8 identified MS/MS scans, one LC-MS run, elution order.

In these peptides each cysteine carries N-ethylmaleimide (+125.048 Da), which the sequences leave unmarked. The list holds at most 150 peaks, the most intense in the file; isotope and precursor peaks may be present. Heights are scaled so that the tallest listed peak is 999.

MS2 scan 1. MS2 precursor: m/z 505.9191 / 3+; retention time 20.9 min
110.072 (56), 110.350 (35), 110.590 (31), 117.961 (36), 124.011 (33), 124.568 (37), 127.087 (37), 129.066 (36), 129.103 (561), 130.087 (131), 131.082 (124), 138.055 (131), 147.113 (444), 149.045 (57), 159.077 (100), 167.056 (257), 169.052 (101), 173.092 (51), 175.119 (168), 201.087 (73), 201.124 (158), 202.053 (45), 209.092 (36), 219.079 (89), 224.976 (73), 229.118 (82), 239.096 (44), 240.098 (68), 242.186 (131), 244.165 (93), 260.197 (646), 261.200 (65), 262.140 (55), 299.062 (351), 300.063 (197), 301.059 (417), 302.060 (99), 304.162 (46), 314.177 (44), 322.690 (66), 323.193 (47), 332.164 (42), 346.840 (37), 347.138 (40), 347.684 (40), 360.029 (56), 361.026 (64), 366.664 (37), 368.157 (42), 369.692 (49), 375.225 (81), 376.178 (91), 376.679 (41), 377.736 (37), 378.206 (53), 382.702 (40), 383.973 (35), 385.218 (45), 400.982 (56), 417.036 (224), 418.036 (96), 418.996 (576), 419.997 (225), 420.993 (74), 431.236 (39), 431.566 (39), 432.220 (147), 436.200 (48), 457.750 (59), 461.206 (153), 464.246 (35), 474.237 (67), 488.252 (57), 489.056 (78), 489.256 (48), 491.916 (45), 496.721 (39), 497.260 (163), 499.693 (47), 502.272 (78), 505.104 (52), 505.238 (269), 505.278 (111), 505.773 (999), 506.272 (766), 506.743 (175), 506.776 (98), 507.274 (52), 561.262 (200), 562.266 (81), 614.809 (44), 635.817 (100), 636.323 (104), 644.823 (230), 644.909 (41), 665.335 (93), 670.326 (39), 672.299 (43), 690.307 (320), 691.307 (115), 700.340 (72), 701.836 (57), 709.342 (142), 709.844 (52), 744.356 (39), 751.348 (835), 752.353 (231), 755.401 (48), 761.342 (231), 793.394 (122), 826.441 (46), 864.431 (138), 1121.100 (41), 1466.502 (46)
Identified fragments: {"175.119": "y1", "242.186": "b2", "304.162": "y2", "314.177": "b5^2+", "369.692": "b6-NH3^2+", "378.206": "b6^2+", "432.220": "y3", "436.200": "y7-H2O^2+", "561.262": "y4", "562.266": "y4 13C", "672.299": "y5-H2O", "690.307": "y5", "691.307": "y5 13C", "701.836": "y11^2+", "755.401": "b6", "761.342": "y6", "826.441": "b7"}
Candidate: LKEQQQAEEQER
Match confidence: 99%
Cleavages seen: 9 of 11 | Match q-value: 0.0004 | Protein: Myosin heavy chain 95F (jar, Q01989) | Position in protein: 913-924 | Taxon: Drosophila melanogaster

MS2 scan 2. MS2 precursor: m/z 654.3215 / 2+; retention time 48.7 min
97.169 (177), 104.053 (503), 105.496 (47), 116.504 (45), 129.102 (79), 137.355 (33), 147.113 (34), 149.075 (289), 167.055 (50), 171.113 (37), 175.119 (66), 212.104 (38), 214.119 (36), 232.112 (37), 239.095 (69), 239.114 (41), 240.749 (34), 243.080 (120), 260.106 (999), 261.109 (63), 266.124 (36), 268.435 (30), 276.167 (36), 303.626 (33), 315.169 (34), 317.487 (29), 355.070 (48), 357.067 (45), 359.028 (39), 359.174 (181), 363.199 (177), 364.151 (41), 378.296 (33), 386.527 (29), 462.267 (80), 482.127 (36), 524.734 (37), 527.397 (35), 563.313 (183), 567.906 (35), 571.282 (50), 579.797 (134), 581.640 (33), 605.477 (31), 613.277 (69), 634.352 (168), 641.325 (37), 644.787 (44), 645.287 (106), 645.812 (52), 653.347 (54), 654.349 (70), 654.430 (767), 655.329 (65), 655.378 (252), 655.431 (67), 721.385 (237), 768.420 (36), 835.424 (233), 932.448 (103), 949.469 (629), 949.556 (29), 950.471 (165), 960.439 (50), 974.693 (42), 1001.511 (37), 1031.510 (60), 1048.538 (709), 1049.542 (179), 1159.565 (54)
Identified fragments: {"104.053": "imm. M", "175.119": "y1", "214.119": "int. VN", "232.112": "a2", "243.080": "b2-NH3", "260.106": "b2", "261.109": "b2 13C", "276.167": "y2", "359.174": "b3", "363.199": "y3", "462.267": "y4", "563.313": "y5", "579.797": "y11-H2O^2+", "634.352": "y6", "645.812": "prec-NH3^2+", "721.385": "y7", "835.424": "y8", "932.448": "y9-NH3", "949.469": "y9", "950.471": "y9 13C", "1031.510": "y10-NH3", "1048.538": "y10", "1049.542": "y10 13C", "1159.565": "y11-NH3"}
Candidate: MQVNNSATVSTR
Match confidence: 99%
Cleavages seen: 10 of 11 | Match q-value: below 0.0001 | Protein: LD22609p (tay, Q9VXM5) | Position in protein: 678-689 | Taxon: Drosophila melanogaster

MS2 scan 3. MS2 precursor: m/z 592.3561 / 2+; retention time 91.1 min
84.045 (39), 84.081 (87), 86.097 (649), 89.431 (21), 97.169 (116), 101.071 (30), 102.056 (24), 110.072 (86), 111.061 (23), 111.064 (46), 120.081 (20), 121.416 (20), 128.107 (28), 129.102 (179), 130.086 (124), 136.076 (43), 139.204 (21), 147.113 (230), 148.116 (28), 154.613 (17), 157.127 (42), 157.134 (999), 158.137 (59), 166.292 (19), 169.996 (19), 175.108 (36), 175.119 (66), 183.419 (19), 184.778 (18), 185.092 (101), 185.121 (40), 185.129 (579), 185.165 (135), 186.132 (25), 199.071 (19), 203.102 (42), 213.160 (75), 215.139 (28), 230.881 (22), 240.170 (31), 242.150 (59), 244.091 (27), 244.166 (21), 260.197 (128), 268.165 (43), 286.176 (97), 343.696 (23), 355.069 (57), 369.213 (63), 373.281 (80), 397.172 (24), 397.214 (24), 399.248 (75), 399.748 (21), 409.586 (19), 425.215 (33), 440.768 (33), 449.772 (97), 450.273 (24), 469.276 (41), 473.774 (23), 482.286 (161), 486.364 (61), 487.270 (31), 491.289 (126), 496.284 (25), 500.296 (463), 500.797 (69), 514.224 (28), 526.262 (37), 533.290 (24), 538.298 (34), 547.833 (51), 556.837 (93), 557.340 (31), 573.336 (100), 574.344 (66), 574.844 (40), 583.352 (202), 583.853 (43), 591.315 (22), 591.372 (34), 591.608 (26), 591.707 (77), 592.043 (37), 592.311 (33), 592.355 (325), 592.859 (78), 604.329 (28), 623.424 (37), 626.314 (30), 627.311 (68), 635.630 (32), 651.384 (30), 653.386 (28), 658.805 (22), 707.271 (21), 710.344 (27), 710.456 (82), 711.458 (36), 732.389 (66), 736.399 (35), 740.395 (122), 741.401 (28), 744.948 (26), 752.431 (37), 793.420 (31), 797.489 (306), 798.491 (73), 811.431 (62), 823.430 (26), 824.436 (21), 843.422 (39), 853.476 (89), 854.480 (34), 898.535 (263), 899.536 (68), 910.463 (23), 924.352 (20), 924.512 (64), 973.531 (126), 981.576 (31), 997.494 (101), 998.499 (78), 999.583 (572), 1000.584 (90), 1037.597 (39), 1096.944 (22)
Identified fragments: {"84.081": "imm. K-NH3", "86.097": "imm. L/I", "110.072": "imm. H", "129.102": "y1-H2O", "130.086": "y1-NH3", "147.113": "y1", "148.116": "y1 13C", "157.134": "a2", "158.137": "a2 13C", "175.108": "int. TT-CO", "185.092": "int. TT-H2O", "185.129": "b2", "186.132": "b2 13C", "203.102": "int. TT", "215.139": "int. LT", "260.197": "y2", "268.165": "b3-H2O", "286.176": "b3", "369.213": "b4-H2O", "373.281": "y3", "397.214": "b8-H2O^2+", "399.248": "y7^2+", "399.748": "y7^2+ 13C", "425.215": "int. SSHL", "440.768": "y8-H2O^2+", "449.772": "y8^2+", "450.273": "y8^2+ 13C", "486.364": "y4", "491.289": "y9-H2O^2+", "500.296": "y9^2+", "500.797": "y9^2+ 13C", "547.833": "y10-H2O^2+", "556.837": "y10^2+", "557.340": "y10^2+ 13C", "583.352": "prec-H2O^2+", "583.853": "prec-H2O^2+ 13C", "592.355": "prec^2+", "592.859": "prec^2+ 13C", "623.424": "y5", "710.456": "y6", "711.458": "y6 13C", "793.420": "b8-H2O", "797.489": "y7", "798.491": "y7 13C", "811.431": "b8", "898.535": "y8", "899.536": "y8 13C", "924.512": "b9", "981.576": "y9-H2O", "999.583": "y9", "1000.584": "y9 13C", "1037.597": "b10"}
Candidate: ALTTSSHLLIK
Match confidence: 99%
Cleavages seen: 10 of 10 | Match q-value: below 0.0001

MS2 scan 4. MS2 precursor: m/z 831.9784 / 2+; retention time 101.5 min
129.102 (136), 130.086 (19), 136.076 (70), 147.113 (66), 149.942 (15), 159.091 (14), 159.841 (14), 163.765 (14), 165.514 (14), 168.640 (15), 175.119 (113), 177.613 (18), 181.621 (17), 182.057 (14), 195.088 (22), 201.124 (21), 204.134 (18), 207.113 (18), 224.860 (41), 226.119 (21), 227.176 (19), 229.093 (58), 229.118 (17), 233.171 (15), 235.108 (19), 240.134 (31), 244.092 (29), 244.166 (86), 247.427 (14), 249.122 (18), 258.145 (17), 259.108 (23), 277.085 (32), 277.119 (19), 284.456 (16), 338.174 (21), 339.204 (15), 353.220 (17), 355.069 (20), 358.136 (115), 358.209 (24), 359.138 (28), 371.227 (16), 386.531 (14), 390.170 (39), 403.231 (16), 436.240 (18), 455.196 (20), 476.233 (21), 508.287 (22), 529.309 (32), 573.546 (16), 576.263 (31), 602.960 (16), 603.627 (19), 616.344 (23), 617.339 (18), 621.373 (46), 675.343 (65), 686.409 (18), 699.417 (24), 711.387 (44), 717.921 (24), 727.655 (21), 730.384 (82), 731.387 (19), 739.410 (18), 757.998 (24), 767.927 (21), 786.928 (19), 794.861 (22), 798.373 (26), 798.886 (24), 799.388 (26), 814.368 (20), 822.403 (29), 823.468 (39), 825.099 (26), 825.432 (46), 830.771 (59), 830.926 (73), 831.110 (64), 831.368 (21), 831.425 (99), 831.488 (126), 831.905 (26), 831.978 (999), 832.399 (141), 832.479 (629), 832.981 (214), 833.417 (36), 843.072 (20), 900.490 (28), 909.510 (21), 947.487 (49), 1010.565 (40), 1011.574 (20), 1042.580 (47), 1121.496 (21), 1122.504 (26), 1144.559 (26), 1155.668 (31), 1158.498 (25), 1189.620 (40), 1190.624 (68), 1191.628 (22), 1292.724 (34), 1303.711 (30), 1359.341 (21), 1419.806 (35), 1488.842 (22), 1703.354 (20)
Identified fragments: {"175.119": "y1", "353.220": "b3-H2O", "371.227": "b3", "508.287": "b4", "621.373": "b5", "686.409": "y5", "711.387": "y11^2+", "767.927": "y12^2+", "823.468": "prec-NH3^2+", "831.978": "prec^2+", "832.479": "prec^2+ 13C", "832.981": "prec^2+ 13C2", "1042.580": "y8", "1155.668": "y9", "1292.724": "y10", "1488.842": "b12"}
Candidate: KLEHLINEFVHKR
Match confidence: 99%
Cleavages seen: 7 of 12 | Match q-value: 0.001 | Protein: Dynein heavy chain, cytoplasmic (Dhc64C, P37276) | Position in protein: 1796-1808 | Taxon: Drosophila melanogaster

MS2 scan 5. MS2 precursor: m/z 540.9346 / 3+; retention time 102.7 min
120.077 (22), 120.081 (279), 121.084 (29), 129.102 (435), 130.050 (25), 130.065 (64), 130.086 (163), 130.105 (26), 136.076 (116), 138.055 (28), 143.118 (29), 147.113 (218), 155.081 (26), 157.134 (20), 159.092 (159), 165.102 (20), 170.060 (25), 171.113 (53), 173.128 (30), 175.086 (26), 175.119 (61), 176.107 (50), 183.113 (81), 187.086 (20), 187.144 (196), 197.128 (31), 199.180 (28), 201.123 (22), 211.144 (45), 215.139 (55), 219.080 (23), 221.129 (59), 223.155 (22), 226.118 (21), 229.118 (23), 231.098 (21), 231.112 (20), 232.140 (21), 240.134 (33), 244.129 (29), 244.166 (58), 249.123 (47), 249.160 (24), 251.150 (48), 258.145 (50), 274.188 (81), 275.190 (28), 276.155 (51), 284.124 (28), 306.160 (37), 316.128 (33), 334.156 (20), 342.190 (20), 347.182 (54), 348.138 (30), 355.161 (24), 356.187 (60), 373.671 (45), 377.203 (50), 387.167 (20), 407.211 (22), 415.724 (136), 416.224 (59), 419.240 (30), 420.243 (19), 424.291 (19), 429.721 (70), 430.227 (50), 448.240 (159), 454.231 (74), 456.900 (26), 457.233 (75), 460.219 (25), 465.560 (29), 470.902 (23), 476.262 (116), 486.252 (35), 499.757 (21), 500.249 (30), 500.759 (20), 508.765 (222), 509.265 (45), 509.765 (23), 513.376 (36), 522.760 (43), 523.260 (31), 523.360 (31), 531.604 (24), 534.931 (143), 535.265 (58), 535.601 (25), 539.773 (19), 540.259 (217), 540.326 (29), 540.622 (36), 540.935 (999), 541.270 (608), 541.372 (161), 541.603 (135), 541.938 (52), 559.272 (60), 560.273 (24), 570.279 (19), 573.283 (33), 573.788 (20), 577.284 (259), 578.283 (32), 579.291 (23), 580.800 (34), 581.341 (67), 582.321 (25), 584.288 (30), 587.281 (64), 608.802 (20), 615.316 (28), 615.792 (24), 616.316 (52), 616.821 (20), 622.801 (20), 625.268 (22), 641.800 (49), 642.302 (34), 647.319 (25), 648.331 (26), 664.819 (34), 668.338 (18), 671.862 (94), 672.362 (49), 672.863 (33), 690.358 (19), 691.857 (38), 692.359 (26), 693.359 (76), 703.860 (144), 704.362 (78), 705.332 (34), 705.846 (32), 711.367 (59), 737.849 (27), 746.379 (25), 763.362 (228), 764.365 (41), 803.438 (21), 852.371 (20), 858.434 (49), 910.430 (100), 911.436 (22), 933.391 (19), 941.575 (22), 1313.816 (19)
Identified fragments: {"120.081": "imm. F", "121.084": "imm. F 13C", "129.102": "y1-H2O", "130.086": "y1-NH3", "147.113": "y1", "159.092": "imm. W", "183.113": "a2", "231.098": "int. TE", "244.129": "int. KD", "258.145": "y2-H2O", "276.155": "y2", "306.160": "int. FW-CO", "316.128": "int. WE", "334.156": "int. FW", "347.182": "b6-H2O^2+", "356.187": "b6^2+", "373.671": "y6-NH3^2+", "377.203": "y3", "387.167": "int. WEA", "429.721": "b7^2+", "430.227": "y4-H2O", "448.240": "y4", "454.231": "b4", "470.902": "y11^3+", "522.760": "b8^2+", "523.260": "b8^2+ 13C", "534.931": "prec-H2O^3+", "535.265": "prec-H2O^3+ 13C", "535.601": "prec-H2O^3+ 13C2", "540.935": "prec^3+", "541.270": "prec^3+ 13C", "541.603": "prec^3+ 13C2", "541.938": "prec^3+ 13C3", "559.272": "y5-H2O", "560.273": "y5-H2O 13C", "577.284": "y5", "578.283": "y5 13C", "579.291": "y5 13C2", "582.321": "b5", "584.288": "y9^2+", "587.281": "b9^2+", "622.801": "b10^2+", "641.800": "y10^2+", "642.302": "y10^2+ 13C", "693.359": "b6-H2O", "705.846": "y11^2+", "711.367": "b6", "737.849": "b12^2+", "746.379": "y12-H2O^2+", "763.362": "y6", "764.365": "y6 13C", "858.434": "b7", "910.430": "y7", "911.436": "y7 13C"}
Candidate: (pyro)-QVKDKEFWEATEK
Match confidence: 99%
Cleavages seen: 11 of 12 | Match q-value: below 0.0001 | Protein: Eukaryotic translation initiation factor 3 subunit A (eIF3a, Q9VN25) | Position in protein: 721-733 | Taxon: Drosophila melanogaster

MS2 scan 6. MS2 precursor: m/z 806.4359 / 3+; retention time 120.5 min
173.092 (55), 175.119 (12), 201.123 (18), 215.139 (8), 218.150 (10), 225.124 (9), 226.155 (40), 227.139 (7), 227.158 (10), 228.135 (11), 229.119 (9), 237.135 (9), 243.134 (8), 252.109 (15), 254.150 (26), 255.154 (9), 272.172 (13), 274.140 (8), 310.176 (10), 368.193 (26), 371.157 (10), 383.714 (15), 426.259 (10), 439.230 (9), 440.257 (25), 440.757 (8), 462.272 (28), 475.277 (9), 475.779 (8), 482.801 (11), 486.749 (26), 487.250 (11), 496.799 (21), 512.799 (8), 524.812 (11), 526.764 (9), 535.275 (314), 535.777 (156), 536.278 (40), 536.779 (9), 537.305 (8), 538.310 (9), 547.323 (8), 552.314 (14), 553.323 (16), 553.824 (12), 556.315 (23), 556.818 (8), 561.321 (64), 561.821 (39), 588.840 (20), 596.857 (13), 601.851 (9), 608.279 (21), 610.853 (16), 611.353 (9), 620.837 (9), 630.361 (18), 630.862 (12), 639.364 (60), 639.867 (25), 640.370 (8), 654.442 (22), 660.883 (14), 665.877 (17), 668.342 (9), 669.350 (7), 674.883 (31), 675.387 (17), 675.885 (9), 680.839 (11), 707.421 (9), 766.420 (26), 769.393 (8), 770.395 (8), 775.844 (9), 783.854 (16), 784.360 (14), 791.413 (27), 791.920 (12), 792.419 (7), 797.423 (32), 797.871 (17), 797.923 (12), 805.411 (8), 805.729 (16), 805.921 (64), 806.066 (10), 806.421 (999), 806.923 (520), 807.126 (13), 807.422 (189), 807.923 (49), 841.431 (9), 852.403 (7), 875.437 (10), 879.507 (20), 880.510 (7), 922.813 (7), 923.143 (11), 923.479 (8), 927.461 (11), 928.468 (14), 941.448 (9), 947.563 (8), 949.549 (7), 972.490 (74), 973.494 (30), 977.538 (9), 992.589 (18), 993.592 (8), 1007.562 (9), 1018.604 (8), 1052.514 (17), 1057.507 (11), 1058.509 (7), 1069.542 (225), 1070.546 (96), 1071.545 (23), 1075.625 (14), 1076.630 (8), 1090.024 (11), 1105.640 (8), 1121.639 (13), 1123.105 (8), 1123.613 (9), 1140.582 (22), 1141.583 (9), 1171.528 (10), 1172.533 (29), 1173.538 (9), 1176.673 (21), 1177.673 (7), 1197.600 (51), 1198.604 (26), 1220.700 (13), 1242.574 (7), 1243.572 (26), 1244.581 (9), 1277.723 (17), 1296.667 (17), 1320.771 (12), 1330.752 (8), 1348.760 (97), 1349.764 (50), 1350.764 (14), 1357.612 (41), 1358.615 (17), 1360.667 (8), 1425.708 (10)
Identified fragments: {"173.092": "b2", "201.123": "y2-NH3", "215.139": "int. IE-CO", "218.150": "y2", "225.124": "int. IE-H2O", "228.135": "int. VGA", "229.119": "int. EV", "243.134": "int. IE", "274.140": "b3", "383.714": "b8^2+", "440.257": "b9^2+", "440.757": "b9^2+ 13C", "462.272": "y4", "486.749": "y9^2+", "487.250": "y9^2+ 13C", "496.799": "b10^2+", "526.764": "y10-NH3^2+", "535.275": "y10^2+", "535.777": "y10^2+ 13C", "536.278": "y10^2+ 13C2", "536.779": "y10^2+ 13C3", "552.314": "b11-H2O^2+", "561.321": "b11^2+", "561.821": "b11^2+ 13C", "601.851": "b12-H2O^2+", "608.279": "int. PPNGNQ", "610.853": "b12^2+", "611.353": "b12^2+ 13C", "630.361": "b13-H2O^2+", "630.862": "b13-H2O^2+ 13C", "639.364": "b13^2+", "639.867": "b13^2+ 13C", "640.370": "b13^2+ 13C2", "665.877": "b14-H2O^2+", "674.883": "b14^2+", "675.387": "b14^2+ 13C", "675.885": "b14^2+ 13C2", "766.420": "b8", "875.437": "y8", "879.507": "b9", "880.510": "b9 13C", "972.490": "y9", "973.494": "y9 13C", "992.589": "b10", "993.592": "b10 13C", "1052.514": "y10-NH3", "1069.542": "y10", "1070.546": "y10 13C", "1071.545": "y10 13C2", "1121.639": "b11", "1123.105": "y22^2+", "1123.613": "y22^2+ 13C", "1140.582": "y11", "1141.583": "y11 13C", "1197.600": "y12", "1198.604": "y12 13C", "1220.700": "b12", "1277.723": "b13", "1296.667": "y13", "1320.771": "a14", "1330.752": "b14-H2O", "1348.760": "b14", "1349.764": "b14 13C", "1350.764": "b14 13C2", "1425.708": "y14"}
Candidate: TATGGKLHIIEVGAPPNGNQPFAK
Match confidence: 99%
Cleavages seen: 13 of 23 | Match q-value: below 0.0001 | Protein: Clathrin heavy chain (Chc, P29742) | Position in protein: 222-245 | Taxon: Drosophila melanogaster

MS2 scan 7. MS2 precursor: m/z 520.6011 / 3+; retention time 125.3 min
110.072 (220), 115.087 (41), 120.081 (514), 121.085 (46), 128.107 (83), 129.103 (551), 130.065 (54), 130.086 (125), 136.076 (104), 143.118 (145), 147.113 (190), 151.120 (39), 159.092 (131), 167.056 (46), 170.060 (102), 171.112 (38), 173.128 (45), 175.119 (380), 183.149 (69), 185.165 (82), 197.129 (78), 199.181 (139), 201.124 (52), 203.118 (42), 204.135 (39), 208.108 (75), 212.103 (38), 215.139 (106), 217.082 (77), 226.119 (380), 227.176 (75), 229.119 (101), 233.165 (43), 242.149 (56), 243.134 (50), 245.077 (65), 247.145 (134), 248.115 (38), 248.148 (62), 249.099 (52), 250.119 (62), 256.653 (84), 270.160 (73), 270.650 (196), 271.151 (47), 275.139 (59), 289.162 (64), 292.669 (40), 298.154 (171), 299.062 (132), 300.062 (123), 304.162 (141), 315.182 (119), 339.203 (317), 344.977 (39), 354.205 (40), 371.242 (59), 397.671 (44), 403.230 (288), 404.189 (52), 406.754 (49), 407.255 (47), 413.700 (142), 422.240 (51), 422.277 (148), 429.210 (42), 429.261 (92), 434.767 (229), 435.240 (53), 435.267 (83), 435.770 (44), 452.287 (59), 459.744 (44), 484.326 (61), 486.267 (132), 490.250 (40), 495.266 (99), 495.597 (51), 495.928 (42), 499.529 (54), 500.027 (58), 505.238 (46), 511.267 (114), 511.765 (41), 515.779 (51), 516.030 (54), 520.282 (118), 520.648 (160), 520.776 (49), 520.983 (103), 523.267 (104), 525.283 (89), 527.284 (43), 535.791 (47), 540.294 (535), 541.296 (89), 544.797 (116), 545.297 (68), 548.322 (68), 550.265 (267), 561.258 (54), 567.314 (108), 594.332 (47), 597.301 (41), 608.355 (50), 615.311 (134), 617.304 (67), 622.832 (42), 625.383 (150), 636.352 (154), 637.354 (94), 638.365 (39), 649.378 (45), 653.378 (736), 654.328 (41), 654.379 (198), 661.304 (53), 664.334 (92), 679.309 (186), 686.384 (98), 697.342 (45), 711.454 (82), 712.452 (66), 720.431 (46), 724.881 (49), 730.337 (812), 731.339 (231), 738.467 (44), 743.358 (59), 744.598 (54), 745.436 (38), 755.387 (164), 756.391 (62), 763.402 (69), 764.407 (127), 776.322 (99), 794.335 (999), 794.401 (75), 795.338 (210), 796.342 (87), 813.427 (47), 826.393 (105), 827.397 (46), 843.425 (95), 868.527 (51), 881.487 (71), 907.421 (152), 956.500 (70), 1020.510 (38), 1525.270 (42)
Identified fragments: {"159.092": "imm. W", "175.119": "y1", "270.650": "b4^2+", "271.151": "b4^2+ 13C", "298.154": "b2-NH3", "304.162": "y2", "315.182": "b2", "339.203": "int. PQL", "397.671": "y6^2+", "403.230": "y3", "452.287": "int. PQLI", "486.267": "y4-CH4SO", "523.267": "b4-NH3", "525.283": "int. WPQL", "540.294": "b4", "541.296": "b4 13C", "550.265": "y4", "567.314": "int. PQLID", "615.311": "y5-CH4SO", "625.383": "a5", "636.352": "b5-NH3", "637.354": "b5-NH3 13C", "653.378": "b5", "654.379": "b5 13C", "661.304": "y5-H2O", "679.309": "y5", "730.337": "y6-CH4SO", "731.339": "y6-CH4SO 13C", "776.322": "y6-H2O", "794.335": "y6", "795.338": "y6 13C", "796.342": "y6 13C2", "843.425": "y7-CH4SO", "881.487": "b7", "907.421": "y7", "956.500": "y8-CH4SO", "1020.510": "y8"}
Candidate: KWPQLIDEM(ox)VER
Match confidence: 99%
Cleavages seen: 9 of 11 | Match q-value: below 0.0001 | Protein: Exportin-2 (Cse1, Q9XZU1) | Position in protein: 129-140 | Taxon: Drosophila melanogaster

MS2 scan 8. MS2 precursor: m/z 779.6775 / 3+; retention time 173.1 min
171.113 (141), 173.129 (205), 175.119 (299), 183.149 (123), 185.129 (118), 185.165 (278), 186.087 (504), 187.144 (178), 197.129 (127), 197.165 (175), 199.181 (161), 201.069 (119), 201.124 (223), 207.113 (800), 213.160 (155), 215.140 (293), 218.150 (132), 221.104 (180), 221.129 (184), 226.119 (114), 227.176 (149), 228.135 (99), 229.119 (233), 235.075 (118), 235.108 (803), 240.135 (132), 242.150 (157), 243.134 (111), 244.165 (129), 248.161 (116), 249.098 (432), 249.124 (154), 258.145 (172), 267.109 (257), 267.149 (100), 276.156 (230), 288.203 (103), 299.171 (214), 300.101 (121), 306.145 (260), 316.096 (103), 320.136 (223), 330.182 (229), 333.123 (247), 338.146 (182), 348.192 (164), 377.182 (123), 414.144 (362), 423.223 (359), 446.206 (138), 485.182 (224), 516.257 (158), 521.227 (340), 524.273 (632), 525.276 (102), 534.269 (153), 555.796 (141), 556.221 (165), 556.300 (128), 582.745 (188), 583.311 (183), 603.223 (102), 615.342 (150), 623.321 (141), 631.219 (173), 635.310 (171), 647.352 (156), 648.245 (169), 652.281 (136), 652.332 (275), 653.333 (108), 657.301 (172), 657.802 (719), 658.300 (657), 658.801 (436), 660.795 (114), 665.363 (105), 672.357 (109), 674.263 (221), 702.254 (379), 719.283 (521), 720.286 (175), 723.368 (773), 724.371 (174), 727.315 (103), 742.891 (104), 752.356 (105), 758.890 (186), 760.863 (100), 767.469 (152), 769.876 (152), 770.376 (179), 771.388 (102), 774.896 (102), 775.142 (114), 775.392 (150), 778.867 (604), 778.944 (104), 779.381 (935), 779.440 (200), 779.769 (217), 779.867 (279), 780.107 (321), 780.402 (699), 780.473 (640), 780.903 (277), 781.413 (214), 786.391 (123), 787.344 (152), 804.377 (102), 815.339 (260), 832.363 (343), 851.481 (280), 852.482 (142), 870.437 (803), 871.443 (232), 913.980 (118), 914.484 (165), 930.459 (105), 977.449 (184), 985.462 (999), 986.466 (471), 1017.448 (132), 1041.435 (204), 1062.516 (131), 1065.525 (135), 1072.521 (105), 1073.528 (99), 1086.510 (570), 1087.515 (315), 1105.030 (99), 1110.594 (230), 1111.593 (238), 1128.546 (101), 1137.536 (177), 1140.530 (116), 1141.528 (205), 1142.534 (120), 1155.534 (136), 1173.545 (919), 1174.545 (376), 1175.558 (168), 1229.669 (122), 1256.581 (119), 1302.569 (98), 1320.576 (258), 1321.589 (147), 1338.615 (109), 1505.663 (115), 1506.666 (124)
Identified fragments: {"171.113": "int. IG", "185.129": "int. AI", "186.087": "int. NA", "207.113": "a2", "221.129": "int. TF-CO", "235.075": "int. M(ox)S", "235.108": "b2", "242.150": "int. AIG", "249.124": "int. TF", "258.145": "y2-H2O", "276.156": "y2", "299.171": "int. NAI", "300.101": "int. AC", "306.145": "b3", "333.123": "int. GQM(ox)", "377.182": "int. QTF", "414.144": "int. ACN", "423.223": "y3", "446.206": "int. IGQM(ox)", "485.182": "int. AACN", "524.273": "y4", "525.276": "y4 13C", "631.219": "b5-NH3", "635.310": "y5-NH3", "648.245": "b5", "652.281": "y11-NH3^2+", "652.332": "y5", "653.333": "y5 13C", "660.795": "y11^2+", "702.254": "b6-NH3", "719.283": "b6", "720.286": "b6 13C", "723.368": "y6", "724.371": "y6 13C", "804.377": "a7", "815.339": "b7-NH3", "832.363": "b7", "870.437": "y7", "871.443": "y7 13C", "985.462": "y8", "986.466": "y8 13C", "1017.448": "b9", "1086.510": "y9", "1087.515": "y9 13C", "1155.534": "y10-H2O", "1173.545": "y10", "1174.545": "y10 13C", "1175.558": "y10 13C2", "1256.581": "y11-CH4SO", "1302.569": "y11-H2O", "1320.576": "y11", "1321.589": "y11 13C", "1505.663": "y13", "1506.666": "y13 13C"}
Candidate: YAACNAIGQM(ox)STDFAQTFEK
Match confidence: 99%
Cleavages seen: 15 of 19 | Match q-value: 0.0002 | Protein: FI07923p (Karybeta3, Q9VN44) | Position in protein: 418-437 | Taxon: Drosophila melanogaster

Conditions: The sample under study is from Drosophila melanogaster. Digestion of the proteins employed trypsin. Spectra were acquired by HCD fragmentation; the instrument was Q Exactive Plus.